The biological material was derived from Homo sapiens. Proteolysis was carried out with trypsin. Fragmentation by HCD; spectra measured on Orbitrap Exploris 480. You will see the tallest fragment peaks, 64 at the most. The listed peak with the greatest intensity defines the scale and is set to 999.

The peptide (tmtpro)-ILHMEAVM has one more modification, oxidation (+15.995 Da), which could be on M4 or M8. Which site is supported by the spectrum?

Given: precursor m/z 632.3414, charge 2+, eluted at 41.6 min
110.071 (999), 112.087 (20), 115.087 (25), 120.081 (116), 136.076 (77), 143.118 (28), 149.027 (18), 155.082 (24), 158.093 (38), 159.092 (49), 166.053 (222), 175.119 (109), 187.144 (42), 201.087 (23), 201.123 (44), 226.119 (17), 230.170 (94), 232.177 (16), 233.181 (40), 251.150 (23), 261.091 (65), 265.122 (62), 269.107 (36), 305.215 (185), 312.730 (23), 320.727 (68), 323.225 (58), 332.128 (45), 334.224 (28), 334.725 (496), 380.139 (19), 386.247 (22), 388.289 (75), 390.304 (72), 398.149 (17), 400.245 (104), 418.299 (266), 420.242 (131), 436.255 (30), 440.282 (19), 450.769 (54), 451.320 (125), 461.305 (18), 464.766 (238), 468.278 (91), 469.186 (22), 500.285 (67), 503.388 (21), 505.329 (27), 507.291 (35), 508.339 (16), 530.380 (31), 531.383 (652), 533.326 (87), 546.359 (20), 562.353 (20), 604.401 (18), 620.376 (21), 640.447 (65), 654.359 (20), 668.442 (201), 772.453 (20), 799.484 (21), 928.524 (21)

The site turns out to be M8: (tmtpro)-ILHMEAVM(ox). M8, not M4, is consistent with y1 at 166.053, b4^2 at 400.245 and b5^2 at 464.766.

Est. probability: 0.99
Ions assigned:
* 110.07 = immonium H
* 531.38 = b2
* 418.30 = b1
* 464.77 = b5^2
* 166.05 = y1
* 668.44 = b3
* 305.22 = whole tag
* 400.25 = b4^2
* 390.30 = a1
* 500.29 = b6^2
* 640.45 = a3
* 261.09 = internal-ME
* 265.12 = y2
* 332.13 = internal-MEA
* 201.12 = y2-CH4SO
* 269.11 = internal-HM
* 251.15 = internal-LH
* 201.09 = internal-EA
* 469.19 = internal-HMEA
* 503.39 = a2
* 928.52 = b5
* 799.48 = b4
* 380.14 = internal-HME-H2O
* 398.15 = internal-HME